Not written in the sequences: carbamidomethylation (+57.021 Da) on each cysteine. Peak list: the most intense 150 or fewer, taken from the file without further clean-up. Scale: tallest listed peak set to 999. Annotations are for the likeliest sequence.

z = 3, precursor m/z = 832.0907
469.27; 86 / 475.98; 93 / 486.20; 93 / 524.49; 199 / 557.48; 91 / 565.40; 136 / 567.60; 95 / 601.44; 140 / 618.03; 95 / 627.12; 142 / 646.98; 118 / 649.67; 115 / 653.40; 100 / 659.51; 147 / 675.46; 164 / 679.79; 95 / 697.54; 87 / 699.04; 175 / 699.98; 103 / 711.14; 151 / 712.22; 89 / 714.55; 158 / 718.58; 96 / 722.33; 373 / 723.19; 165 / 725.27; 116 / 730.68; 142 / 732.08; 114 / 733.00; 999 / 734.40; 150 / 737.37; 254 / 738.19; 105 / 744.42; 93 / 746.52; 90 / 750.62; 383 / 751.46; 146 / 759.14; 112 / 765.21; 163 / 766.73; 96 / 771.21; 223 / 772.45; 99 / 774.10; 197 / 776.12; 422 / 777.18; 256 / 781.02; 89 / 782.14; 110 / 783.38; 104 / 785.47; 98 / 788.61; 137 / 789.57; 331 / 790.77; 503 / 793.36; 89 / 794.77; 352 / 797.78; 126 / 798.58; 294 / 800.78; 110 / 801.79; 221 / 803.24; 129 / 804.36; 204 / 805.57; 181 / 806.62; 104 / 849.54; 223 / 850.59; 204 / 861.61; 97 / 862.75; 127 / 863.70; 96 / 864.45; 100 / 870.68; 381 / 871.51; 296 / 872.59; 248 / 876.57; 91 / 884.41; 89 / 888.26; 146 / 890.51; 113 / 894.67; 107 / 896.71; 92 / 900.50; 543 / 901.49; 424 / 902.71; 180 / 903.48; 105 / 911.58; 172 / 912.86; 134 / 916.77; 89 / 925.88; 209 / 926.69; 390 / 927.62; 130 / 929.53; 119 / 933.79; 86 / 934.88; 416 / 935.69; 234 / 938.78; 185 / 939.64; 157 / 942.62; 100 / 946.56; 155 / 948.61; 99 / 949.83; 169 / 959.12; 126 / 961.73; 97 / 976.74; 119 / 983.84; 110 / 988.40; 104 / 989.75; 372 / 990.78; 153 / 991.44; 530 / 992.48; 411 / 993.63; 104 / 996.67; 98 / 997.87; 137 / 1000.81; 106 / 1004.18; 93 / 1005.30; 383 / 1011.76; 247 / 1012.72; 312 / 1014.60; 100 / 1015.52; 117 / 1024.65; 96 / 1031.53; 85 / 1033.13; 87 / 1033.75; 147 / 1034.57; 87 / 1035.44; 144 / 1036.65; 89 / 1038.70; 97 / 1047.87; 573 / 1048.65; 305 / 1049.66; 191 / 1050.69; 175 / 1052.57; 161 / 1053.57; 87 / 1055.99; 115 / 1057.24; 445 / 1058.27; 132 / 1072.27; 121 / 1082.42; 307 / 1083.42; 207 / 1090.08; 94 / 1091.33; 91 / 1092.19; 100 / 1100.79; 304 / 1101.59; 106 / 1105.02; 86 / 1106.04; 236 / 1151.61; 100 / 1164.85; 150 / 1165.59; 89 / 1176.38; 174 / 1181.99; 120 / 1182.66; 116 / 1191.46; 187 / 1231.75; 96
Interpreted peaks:
y7 900.50
y12++ 722.33
y13++ +H 790.77
y14++ +C 870.68
y15++ +Q 934.88
y16++ +L 991.44
y17++ +L 1047.87
y20+++ +GDD 794.77
b9 1052.57
b16++ 926.69
b18++ +GR 1033.13
b9 M+1 1053.57
Best match: LGDDLLQCHPAVKFPCGRPWK - probable
Formula: C112H172N32O29S2; Protein: Vitamin K-dependent protein C (PROC, P04070); Neutral mass: 2493.250 Da; Order taken from the database: G2-D4, P10-F14, P15-C16, G17-R18, P19-K21

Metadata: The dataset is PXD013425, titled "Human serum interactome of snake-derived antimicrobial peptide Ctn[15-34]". The material is from Homo sapiens. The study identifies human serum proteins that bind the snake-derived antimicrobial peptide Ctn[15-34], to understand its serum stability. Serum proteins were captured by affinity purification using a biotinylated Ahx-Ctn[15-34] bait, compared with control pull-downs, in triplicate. Digestion enzyme: trypsin. Instrument: LTQ Orbitrap Velos (fragmentation by CID). Fragment masses are of low resolution, good to about 0.5 m/z.